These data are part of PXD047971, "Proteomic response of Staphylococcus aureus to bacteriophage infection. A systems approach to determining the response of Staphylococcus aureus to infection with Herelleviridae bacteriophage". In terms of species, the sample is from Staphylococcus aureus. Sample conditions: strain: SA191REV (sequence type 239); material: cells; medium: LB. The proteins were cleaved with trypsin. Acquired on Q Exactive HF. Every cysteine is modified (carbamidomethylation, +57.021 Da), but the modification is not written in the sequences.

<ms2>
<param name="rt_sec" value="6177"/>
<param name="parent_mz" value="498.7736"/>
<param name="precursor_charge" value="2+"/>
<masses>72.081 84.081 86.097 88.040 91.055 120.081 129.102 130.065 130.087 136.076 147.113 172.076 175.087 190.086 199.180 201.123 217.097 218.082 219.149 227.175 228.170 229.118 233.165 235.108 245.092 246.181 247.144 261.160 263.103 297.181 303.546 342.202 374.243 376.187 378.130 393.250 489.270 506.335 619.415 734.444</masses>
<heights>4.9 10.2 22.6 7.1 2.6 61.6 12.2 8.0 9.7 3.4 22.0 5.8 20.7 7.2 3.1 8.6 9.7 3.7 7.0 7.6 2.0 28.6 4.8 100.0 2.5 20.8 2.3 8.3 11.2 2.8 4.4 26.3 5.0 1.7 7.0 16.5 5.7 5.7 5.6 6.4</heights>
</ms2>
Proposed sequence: DFDLLFVK
Probability: 99%
PTMs: none | Chemical formula: C49H73N9O13 | Calculated monoisotopic mass: 995.5328 Da | Explained intensity: 86% | Cleavages seen: 6 of 7 | Measured neutral mass: 995.533 Da | Residues the ladder does not order: D1-F2
Fragment ions: y1 = 147.113 | y2 = 246.181 | y3 = 393.250 | y4 = 506.335 | y5 = 619.415 | y6 = 734.444 | b2 = 263.103 | b3 = 378.130 | y1-18 = 129.102 | y1-17 = 130.087 | y2-18 = 228.170 | b2-18 = 245.092 | a1 = 88.040 | a2 = 235.108 | int. LL-28 = 199.180 | int. DL-28 = 201.123 | int. FV-28 = 219.149 | int. LL = 227.175 | int. DL = 229.118 | int. LF-28 = 233.165 | int. FV = 247.144 | int. LF = 261.160 | int. DLL = 342.202 | int. LLF = 374.243 | int. FDL = 376.187 | int. FDLL = 489.270 | imm. V = 72.081 | imm. K-17 = 84.081 | imm. L/I = 86.097 | imm. F = 120.081